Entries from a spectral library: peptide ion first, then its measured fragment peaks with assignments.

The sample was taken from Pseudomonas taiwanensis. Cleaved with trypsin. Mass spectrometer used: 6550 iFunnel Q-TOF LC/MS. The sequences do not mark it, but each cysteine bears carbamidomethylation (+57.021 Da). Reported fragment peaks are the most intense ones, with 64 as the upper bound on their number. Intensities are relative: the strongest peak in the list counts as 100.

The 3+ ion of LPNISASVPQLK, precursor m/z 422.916
70.065 24 imm P
72.081 100 imm V
74.061 3 y1++
84.069 9
86.096 24 imm L/I
87.055 5 imm N
89.072 2
98.094 3
101.071 4 imm Q
110.071 3
113.058 2
115.087 3
120.081 3
127.057 3
129.100 2
130.087 3 y1-NH3
141.065 8
147.114 4 y1
152.056 3
159.103 11
173.128 8
182.083 3
183.149 3 a2
185.143 6
187.108 4 internal SV
196.142 3
199.144 2
200.137 4
211.141 3 b2
212.103 7 internal PN
218.113 3
226.120 12 internal PQ
228.095 3
242.186 3 y2-H2O
243.159 14 y4++
254.152 5
260.197 5 y2
276.173 2
285.656 2
325.167 6
328.194 3
333.183 4
339.201 6 internal PQL
341.693 2
370.245 6 y3-H2O
380.183 3
388.877 3
404.211 2
410.271 3
416.885 3
418.574 3
420.198 2
425.066 5
435.728 2
438.273 3 b4
485.304 59 y4
507.292 3 b5-H2O
570.285 3 internal PNISAS
596.338 3 b6
637.366 3
655.386 3
665.363 12 b7-H2O
671.407 2 y6
683.374 6 b7
Confidence: secure

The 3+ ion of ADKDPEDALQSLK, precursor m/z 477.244
70.061 69
72.081 11
84.064 44
86.096 100 imm L/I
87.098 10 imm L/I 13C
102.055 20 imm E
115.084 7
120.080 24
129.093 28
130.086 10 y1-NH3
131.080 23
141.065 15
147.112 13 y1
157.134 13
159.076 30 a2
173.129 15
175.116 12
185.162 7
186.106 13
187.070 16 b2
213.086 8 internal DP
215.136 12
226.118 17
227.101 12 internal PE
242.150 7 internal LQ
244.128 7 internal DK
261.197 7
268.165 10
279.137 9
294.689 9 y5++
298.101 8
314.654 10
328.650 16 b6++
329.166 13
347.228 11 y3
374.718 7
386.162 17 b7++
407.680 7
426.721 7
430.189 23 b4
457.273 10 y4-H2O
458.262 22 y4-NH3
471.275 7
475.288 26 y4
478.897 9
479.270 23
504.251 7
559.764 8
574.936 8
585.251 7
585.948 13
588.369 40 y5
610.625 8
622.834 16
630.352 12
656.295 9 b6
659.413 18 y6
671.331 7 y12-NH3++
679.838 16 y12++
700.279 8
771.317 13 b7
774.435 24 y7
842.352 23 b8
1000.526 7 y9
Confidence: secure